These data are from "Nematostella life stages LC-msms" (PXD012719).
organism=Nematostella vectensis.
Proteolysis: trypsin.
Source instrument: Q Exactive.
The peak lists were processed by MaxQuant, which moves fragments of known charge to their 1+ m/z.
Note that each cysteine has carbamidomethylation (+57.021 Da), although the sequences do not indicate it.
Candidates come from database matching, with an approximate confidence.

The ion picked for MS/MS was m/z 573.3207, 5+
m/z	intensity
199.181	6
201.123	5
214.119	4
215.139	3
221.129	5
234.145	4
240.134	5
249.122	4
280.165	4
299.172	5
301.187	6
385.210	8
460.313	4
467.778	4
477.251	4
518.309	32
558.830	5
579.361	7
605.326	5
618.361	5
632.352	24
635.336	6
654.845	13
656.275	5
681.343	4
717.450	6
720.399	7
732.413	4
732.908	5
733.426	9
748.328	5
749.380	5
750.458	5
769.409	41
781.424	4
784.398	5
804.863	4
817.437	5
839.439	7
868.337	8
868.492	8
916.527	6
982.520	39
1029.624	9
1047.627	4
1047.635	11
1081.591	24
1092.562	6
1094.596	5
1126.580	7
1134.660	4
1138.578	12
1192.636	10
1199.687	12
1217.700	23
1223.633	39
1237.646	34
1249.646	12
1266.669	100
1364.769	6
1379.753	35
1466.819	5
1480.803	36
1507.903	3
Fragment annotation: 518.309 = y4; 632.352 = y5; 769.409 = y6; 385.210 = y6(2+); 982.520 = y8; 1081.591 = y9; 605.326 = y10(2+); 1266.669 = y11; 1379.753 = y12; 1480.803 = y13; 579.361 = b5; 750.458 = b6; 467.778 = b8(2+); 1047.627 = b9; 1134.660 = b10; 618.361 = b11(2+); 1249.646 = y11-NH3; 916.527 = b8-H2O; 1029.624 = b9-H2O; 558.830 = b10-H2O(2+); 1217.700 = b11-H2O; 1364.769 = b12-H2O; 201.123 = internal-SI; 214.119 = internal-VN; 215.139 = internal-TL; 221.129 = internal-TF-CO; 249.122 = internal-TF; 299.172 = internal-LGQ
Assignment: TKLHVK[Carbamyl]PSISTFTLGQVNVHNPFVR
Probability: 80%
Other contenders: TK[Carbamyl]LHVKPSISTFTLGQVNVHNPFVR (prob. 5%); something else (prob. 15%)
Localization is not certain.
Species: Nematostella vectensis
Neutral mass: 2861.567 Da